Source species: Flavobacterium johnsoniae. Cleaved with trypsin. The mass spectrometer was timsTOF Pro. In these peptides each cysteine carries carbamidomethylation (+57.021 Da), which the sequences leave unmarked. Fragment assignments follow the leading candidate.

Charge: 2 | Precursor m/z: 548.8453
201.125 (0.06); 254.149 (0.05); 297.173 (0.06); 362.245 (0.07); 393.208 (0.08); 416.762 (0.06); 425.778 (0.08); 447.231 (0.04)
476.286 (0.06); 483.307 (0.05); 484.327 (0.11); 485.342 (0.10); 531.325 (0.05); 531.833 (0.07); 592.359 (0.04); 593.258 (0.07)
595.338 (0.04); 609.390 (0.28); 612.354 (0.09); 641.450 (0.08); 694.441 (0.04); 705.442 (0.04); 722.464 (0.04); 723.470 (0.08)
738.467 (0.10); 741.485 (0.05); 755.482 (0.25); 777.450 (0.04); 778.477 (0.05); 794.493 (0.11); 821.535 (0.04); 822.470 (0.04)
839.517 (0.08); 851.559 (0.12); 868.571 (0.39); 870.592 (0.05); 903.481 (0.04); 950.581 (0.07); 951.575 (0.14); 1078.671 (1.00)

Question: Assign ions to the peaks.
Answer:
485.342: y4
641.450: y5
755.482: y6
868.571: y7
484.327: y8++
612.354: b5
822.470: b7
950.581: b8
738.467: y6-NH3
851.559: y7-NH3
201.125: a2
794.493: a7
483.307: int VINR

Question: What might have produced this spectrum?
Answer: EVINRPIKK
Assignment confidence: 99%

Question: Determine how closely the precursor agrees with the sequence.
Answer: -0.3 ppm, based on a calculated m/z of 548.8455.

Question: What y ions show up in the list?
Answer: y4, y5, y6, y7 and y8.

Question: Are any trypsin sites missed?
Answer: Missed cleavages: 1; C-terminal to K8.

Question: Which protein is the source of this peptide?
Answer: Aspartate carbamoyltransferase catalytic subunit (pyrB, A5FB79), residues 32 to 40.